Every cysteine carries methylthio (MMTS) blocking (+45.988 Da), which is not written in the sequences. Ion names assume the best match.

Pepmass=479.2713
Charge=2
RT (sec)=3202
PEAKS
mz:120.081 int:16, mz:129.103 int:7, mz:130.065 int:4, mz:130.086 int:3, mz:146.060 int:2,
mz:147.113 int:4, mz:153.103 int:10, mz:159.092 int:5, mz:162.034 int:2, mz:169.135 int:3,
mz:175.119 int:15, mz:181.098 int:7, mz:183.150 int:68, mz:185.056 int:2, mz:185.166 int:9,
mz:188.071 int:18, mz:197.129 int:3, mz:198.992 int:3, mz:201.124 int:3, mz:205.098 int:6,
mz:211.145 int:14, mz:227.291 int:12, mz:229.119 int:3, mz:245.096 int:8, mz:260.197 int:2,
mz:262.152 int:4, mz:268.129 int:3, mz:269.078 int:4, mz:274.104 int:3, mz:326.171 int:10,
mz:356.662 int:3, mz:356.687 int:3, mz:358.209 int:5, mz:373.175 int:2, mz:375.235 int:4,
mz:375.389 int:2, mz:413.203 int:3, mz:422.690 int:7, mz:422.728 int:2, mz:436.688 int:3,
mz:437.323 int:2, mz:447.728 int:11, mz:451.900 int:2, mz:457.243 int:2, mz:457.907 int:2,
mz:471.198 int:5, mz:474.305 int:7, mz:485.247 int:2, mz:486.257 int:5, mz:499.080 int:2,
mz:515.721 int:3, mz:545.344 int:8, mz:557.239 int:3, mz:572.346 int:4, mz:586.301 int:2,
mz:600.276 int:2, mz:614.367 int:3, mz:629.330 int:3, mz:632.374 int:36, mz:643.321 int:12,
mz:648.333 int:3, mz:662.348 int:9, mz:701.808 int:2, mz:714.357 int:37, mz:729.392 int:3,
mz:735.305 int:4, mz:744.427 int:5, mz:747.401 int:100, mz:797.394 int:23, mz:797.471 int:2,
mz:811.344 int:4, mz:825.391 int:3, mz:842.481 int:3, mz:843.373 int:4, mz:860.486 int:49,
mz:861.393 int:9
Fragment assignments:
175.119: y1
183.150: a2
201.124: internal LS
211.145: b2
229.119: internal LD
262.152: y2
274.104: internal DSA
326.171: b3
358.209: y3-NH3
373.175: internal DSAV
375.235: y3
413.203: b4
474.305: y4
545.344: y5
614.367: y6-H2O
632.374: y6
729.392: y7-H2O
747.401: y7
842.481: y8-H2O
860.486: y8
Top hit: PLDSAVLSR
Confidence: 0.95
Lower-ranked matches: none
Calculated mass: 956.5291 Da; Error: -1.1 ppm; Explained intensity: 51%

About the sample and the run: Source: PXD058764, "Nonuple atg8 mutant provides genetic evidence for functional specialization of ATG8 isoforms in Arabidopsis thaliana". The sample analysed here came from Arabidopsis thaliana. Sample details: strain: Col-0; material: seedlings, 7-day-old; extract: streptavidin pull-down of biotinylated proteins, on-bead trypsin digest. Enzyme used for proteolysis: trypsin. Acquisition details: instrument Orbitrap Exploris 480, fragmentation HCD.